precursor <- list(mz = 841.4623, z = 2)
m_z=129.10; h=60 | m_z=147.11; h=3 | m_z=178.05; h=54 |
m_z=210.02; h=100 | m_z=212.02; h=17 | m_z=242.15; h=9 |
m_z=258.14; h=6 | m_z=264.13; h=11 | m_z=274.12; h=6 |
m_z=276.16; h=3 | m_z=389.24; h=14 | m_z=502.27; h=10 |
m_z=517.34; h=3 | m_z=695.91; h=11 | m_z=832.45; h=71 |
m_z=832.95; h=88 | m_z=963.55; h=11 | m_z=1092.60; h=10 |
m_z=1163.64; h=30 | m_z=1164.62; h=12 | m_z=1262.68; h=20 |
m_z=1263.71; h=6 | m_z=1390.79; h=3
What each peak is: 147.11 y1 +K | 276.16 y2 +E | 389.24 y3 +I | 517.34 y4 +K | 963.55 y8 | 1092.60 y9 +E | 1163.64 y10 +A | 1262.68 y11 +V | 1390.79 y12 +K | 695.91 y12++ | 129.10 y1-H2O | 258.14 y2-H2O | 274.12 b2-H2O | 502.27 b4-NH3 | 264.13 a2 | 832.45 parent-H2O++ | 832.95 parent-NH3++
ID: QYKVAEGEFLKIEK
Confidence: confident, 99%
Mods: none | Chemical formula: C78H124N18O23 | Calculated monoisotopic mass: 1680.9087 Da | Intensity explained: 64% | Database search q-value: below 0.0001 | Protein match: Large ribosomal subunit protein bL21 (rplU, Q88Q10) | Protein positions: 12-25 | Organism: Pseudomonas putida | Precursor neutral mass: 1680.910 Da

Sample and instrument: The origin of the sample is Pseudomonas putida KT2440. Recorded for this sample: strain: PaW85 (KT2440 isogenic); material: whole cells; genotype: wild type; medium: M9 glucose + casamino acids; time: mid-log phase. Protein cleavage by trypsin. Measured on LTQ Orbitrap XL.